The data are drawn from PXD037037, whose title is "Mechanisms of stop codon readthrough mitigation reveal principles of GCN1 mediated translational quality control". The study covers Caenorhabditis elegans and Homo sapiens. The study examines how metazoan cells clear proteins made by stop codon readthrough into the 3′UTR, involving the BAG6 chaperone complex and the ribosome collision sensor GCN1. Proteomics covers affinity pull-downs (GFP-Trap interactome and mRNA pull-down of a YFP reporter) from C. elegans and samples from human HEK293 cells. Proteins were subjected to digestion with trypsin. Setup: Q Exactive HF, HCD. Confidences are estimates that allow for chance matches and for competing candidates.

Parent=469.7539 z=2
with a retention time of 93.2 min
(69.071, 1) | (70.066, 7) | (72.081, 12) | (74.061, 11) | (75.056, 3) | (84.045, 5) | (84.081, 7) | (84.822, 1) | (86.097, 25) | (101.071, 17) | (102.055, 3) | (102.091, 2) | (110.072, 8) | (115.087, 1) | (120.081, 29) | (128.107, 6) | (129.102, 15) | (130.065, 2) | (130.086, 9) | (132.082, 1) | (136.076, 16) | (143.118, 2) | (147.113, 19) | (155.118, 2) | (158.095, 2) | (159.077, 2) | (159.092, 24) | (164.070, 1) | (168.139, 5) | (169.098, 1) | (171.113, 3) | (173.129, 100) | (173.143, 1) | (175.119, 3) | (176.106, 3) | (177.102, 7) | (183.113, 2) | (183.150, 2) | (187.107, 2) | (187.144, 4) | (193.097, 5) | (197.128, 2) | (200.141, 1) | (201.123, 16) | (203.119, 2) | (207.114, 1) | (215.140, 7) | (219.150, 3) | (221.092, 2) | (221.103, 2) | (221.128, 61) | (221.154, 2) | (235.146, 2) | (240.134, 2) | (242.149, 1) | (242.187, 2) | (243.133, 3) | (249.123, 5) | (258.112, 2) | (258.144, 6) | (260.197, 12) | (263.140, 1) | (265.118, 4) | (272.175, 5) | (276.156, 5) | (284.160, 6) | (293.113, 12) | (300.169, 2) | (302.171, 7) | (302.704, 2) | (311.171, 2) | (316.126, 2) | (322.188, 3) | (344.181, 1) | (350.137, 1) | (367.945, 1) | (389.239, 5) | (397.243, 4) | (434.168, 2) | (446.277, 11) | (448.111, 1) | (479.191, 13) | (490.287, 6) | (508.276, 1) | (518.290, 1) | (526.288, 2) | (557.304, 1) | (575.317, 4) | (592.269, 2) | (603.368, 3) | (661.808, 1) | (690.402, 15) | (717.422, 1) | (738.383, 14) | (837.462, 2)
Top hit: TVYEWLK (0.99)
Modified residues: none; Precursor mass error: +2.5 ppm; Share of listed intensity explained: 54%; Organism: Caenorhabditis elegans
Ion assignments: 72.081 immonium V | 74.061 a1 | 84.045 immonium E-18 | 84.081 immonium K-17 | 86.097 immonium L/I | 102.055 immonium E | 129.102 y1-18 | 130.086 y1-17 | 136.076 immonium Y | 147.113 y1 | 159.092 immonium W | 173.129 a2 | 183.113 b2-18 | 201.123 b2 | 235.146 int. VY-28 | 242.187 y2-18 | 260.197 y2 | 263.140 int. VY | 265.118 int. YE-28 | 272.175 int. WL-28 | 293.113 int. YE | 300.169 int. WL | 446.277 y3 | 479.191 int. YEW | 557.304 y4-18 | 575.317 y4 | 738.383 y5
Likely co-fragmented peptide: TFSLTLEK, charge 2, m/z 469.76; its peaks: 249.123 b2 | 276.156 y2 | 389.239 y3 | 490.287 y4 | 603.368 y5 | 690.402 y6